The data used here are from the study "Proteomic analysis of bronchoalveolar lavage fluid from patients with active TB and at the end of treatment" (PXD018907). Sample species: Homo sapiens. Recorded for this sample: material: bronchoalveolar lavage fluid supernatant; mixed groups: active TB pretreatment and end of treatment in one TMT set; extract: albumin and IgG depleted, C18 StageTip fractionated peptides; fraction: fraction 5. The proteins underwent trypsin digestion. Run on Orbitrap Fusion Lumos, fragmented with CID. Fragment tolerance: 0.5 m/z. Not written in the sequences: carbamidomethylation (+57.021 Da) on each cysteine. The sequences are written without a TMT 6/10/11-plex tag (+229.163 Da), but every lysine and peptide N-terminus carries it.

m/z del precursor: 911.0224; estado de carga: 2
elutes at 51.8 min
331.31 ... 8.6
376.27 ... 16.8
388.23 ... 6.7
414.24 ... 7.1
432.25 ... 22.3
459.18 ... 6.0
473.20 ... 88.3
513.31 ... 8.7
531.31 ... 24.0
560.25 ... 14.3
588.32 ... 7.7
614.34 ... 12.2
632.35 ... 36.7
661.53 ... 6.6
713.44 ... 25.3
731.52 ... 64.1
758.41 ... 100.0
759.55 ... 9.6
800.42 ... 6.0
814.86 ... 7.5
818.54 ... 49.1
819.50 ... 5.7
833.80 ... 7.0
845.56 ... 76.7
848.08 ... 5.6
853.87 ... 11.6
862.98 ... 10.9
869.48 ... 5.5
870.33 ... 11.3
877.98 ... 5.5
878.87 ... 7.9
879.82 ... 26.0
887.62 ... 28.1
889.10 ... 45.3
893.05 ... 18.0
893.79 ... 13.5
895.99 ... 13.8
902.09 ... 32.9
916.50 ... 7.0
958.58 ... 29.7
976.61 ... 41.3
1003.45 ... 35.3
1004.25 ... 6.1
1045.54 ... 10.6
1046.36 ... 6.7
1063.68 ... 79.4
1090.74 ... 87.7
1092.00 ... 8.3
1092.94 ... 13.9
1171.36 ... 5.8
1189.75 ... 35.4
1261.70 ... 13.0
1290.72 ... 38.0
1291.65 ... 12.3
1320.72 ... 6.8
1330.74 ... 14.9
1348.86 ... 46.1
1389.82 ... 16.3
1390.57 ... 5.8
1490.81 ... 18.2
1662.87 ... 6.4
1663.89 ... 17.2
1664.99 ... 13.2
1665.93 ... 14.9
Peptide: TTVTVSSASPTSPK
Estimated confidence: 99%
Chemical formula: C73[13C]8H139N17[15N]2O27; Theoretical neutral mass: 1820.0297 Da; Mass error: +0.3 ppm; Explained intensity: 79%; Backbone bonds with an ion: 13 of 13; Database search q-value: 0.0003; Precursor neutral mass: 1820.030 Da; Residues whose order the peaks leave open: none
Fragment ions: b1 at 331.31 | y1 at 376.27 | b2-H2O at 414.24 | b2 at 432.25 | y2 at 473.20 | b3-H2O at 513.31 | b3 at 531.31 | y3 at 560.25 | b4-H2O at 614.34 | b4 at 632.35 | y4 at 661.53 | b5-H2O at 713.44 | b5 at 731.52 | y5 at 758.41 | y5 isotope at 759.55 | b6-H2O at 800.42 | b6 at 818.54 | b6 isotope at 819.50 | y6 at 845.56 | b7-H2O at 887.62 | parent-H2O++ at 902.09 | y7 at 916.50 | b8-H2O at 958.58 | b8 at 976.61 | y8 at 1003.45 | b9-H2O at 1045.54 | b9-H2O isotope at 1046.36 | b9 at 1063.68 | y9 at 1090.74 | y10 at 1189.75 | b11 at 1261.70 | y11 at 1290.72 | y11 isotope at 1291.65 | a12 at 1320.72 | b12-H2O at 1330.74 | b12 at 1348.86 | y12 at 1389.82 | y13 at 1490.81